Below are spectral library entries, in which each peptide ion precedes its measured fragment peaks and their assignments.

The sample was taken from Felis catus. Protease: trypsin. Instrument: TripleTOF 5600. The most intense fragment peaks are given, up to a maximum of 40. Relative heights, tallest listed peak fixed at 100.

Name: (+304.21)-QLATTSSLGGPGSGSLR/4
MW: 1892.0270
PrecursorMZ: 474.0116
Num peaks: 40
136.076 18
143.100 11
145.101 16
158.082 13
159.095 14
160.090 11
162.093 12
163.096 22
171.077 11
173.130 25
175.120 37 y(1)+
185.089 12
201.183 16
203.184 11
305.209 50 tag ion
322.239 11
362.225 21
405.276 17 a(1)+
420.245 13
432.256 16 y(4)+
433.251 56
433.266 100 b(1)+
434.245 12
451.310 26
451.331 11
518.362 11 a(2)+
519.285 18 y(5)+
521.299 14
546.354 45 b(2)+
576.304 69 y(6)+
576.329 20
617.378 25 b(3)+
648.343 12
673.354 11 y(7)+
674.377 11
700.438 13 b(4)-H2O+
730.381 19 y(8)+
787.397 40 y(9)+
787.424 26
947.546 11
How sure: 99%

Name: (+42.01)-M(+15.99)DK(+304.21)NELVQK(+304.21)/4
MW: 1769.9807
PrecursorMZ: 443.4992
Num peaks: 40
139.086 18
143.107 19
145.102 19
145.109 20
158.081 29
160.087 20
162.092 34
163.099 30
190.052 100 b(1)+
201.184 59
203.184 45
205.192 60
216.096 19
219.193 71
221.193 34
223.201 30
226.086 20
244.094 31
305.207 50
305.209 33
388.286 19
451.315 95 y(1)+
451.339 41
548.345 30
561.354 45
562.333 34
562.349 46 y(2)-NH3+
579.357 21
579.394 19
617.361 21
662.367 36
662.395 20
673.381 21 b(3)-CH4SO+
676.386 19
737.382 24 b(3)+
791.398 24
791.421 28 int(DK(+304.21)NE)
916.464 34 b(5)-CH4SO+
980.462 24
980.466 35 b(5)+
How sure: 98%

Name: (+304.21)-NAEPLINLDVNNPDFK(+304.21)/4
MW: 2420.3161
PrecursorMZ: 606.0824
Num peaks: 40
102.055 6 imm E
143.100 7
153.110 7
183.150 26
185.093 8
187.110 6
200.140 10 int(IN-CO)
201.184 20
203.185 12
205.191 9
211.111 9
211.146 20
213.088 13
219.195 13
221.194 10
223.200 7
228.135 20 int(IN)
293.079 7
305.212 10 tag ion
343.160 9 int(NLD)
388.250 7
419.253 63 b(1)+
438.271 9 int(PLIN)
451.315 36 y(1)+
462.291 20 a(2)+
490.290 53 b(2)+
591.339 10 a(3)+
598.380 34 y(2)+
598.409 9
619.335 100 b(3)+
713.410 8 y(3)+
716.374 6 b(4)+
801.484 9
810.440 9
810.470 19 y(4)+
810.494 12
829.455 17
829.477 16 b(5)+
829.501 10
942.558 6 b(6)+
How sure: 99%